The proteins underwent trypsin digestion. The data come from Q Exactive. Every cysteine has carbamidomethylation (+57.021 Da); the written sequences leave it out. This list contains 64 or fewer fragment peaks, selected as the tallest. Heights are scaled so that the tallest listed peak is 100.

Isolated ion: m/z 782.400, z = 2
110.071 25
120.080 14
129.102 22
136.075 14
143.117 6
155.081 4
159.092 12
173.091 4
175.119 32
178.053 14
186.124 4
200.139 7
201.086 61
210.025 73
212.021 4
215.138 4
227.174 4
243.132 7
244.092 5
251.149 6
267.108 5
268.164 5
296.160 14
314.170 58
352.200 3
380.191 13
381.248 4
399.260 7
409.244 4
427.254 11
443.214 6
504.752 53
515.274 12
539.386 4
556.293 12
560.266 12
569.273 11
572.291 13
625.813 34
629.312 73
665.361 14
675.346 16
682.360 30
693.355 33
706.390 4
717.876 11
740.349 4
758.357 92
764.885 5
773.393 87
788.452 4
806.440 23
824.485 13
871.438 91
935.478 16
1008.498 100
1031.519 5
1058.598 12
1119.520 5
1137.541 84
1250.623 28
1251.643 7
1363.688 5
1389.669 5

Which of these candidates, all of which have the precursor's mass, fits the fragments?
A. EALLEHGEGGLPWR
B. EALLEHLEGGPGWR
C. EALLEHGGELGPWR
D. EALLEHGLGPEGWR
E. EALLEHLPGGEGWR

Option B. Matched b and y ions: 17 for A, 22 for B, 18 for C, 17 for D and 19 for E.

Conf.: 99%
Peak labels: 175.119 is y1, 515.274 is y4, 572.291 is y5, 629.312 is y6, 758.357 is y7, 871.438 is y8, 1008.498 is y9, 504.752 is y9(2+), 1137.541 is y10, 569.273 is y10(2+), 1250.623 is y11, 625.813 is y11(2+), 682.360 is y12(2+), 717.876 is y13(2+), 201.086 is b2, 314.170 is b3, 427.254 is b4, 556.293 is b5, 693.355 is b6, 806.440 is b7, 935.478 is b8, 1389.669 is b13, 740.349 is y7-18, 1119.520 is y10-18, 560.266 is y10-18(2+), 296.160 is b3-18, 409.244 is b4-18, 675.346 is b6-18, 1031.519 is b10-18, 173.091 is a2, 399.260 is a4, 665.361 is a6, 773.393 is precursor-18(2+), 155.081 is internal GP, 215.138 is internal LE-28, 227.174 is internal LL, 243.132 is internal LE, 244.092 is internal EGG, 251.149 is internal HL, 267.108 is internal EH, 380.191 is internal LEH, 110.071 is H immonium, 159.092 is W immonium